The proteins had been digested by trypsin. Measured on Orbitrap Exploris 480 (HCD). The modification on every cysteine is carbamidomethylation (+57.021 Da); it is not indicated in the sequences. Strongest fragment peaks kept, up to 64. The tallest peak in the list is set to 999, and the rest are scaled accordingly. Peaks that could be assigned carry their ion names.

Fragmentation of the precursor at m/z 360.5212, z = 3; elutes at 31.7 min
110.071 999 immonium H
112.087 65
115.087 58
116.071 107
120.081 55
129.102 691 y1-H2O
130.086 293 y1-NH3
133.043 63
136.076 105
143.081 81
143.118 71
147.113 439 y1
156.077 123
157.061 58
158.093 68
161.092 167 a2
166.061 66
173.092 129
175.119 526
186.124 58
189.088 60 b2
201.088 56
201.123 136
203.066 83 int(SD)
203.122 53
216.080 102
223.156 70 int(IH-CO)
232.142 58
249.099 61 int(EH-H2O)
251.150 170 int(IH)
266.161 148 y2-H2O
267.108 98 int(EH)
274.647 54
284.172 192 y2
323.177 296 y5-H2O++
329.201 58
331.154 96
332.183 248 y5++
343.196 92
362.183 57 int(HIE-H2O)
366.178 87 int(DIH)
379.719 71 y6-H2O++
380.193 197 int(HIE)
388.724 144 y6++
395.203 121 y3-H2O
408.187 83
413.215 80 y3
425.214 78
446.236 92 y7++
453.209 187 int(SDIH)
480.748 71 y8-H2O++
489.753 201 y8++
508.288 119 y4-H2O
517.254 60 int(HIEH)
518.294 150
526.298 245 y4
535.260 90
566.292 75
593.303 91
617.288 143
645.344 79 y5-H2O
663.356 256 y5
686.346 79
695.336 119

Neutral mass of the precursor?
The value is 1078.542 Da, the product of (m/z − 1.00728) and 3.

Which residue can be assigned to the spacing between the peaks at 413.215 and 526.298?
Subtraction gives 113.083, which matches the residue mass of leucine or isoleucine (L/I) (113.084).

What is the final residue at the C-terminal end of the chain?
K, lysine.

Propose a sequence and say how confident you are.
TSDIHIEHK
ID confidence: confident

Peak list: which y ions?
y1, y2, y3, y4, y5, y6, y7 and y8.